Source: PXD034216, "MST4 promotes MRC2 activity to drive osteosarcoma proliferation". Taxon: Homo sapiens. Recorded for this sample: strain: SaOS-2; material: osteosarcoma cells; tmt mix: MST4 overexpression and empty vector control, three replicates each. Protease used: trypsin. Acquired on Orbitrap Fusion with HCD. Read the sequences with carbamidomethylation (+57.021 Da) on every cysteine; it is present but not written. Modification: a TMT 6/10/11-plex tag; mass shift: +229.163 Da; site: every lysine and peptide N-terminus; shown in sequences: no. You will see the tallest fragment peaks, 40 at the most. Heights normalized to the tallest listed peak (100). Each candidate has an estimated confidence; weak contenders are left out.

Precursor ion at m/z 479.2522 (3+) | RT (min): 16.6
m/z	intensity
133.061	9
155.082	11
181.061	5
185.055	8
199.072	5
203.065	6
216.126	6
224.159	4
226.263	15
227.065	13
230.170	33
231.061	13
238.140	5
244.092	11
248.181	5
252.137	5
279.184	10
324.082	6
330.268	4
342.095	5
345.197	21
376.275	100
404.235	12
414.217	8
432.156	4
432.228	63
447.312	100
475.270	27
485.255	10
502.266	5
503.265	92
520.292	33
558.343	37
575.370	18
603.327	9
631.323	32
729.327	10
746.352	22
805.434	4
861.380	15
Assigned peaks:
376.275 → y1 +K
447.312 → y2 +A
224.159 → y2(2+)
575.370 → y3 +Q
345.197 → b1 +D
432.228 → b2 +S
503.265 → b3 +A
631.323 → b4 +Q
746.352 → b5 +D
861.380 → b6 +D
558.343 → y3-NH3
414.217 → b2-H2O
485.255 → b3-H2O
729.327 → b5-NH3
404.235 → a2
475.270 → a3
603.327 → a4
203.065 → internal DD-CO
231.061 → internal DD
244.092 → internal QD
230.170 → cleaved tag
Matches:
- DSAQDDQAK (confident, 99%)
Mods: only the fixed ones
Precursor mass error: -0.6 ppm
Explained intensity: 80%
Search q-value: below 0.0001
Organism: Homo sapiens
Precursor neutral mass: 1434.735 Da
Stretches of unproven order: none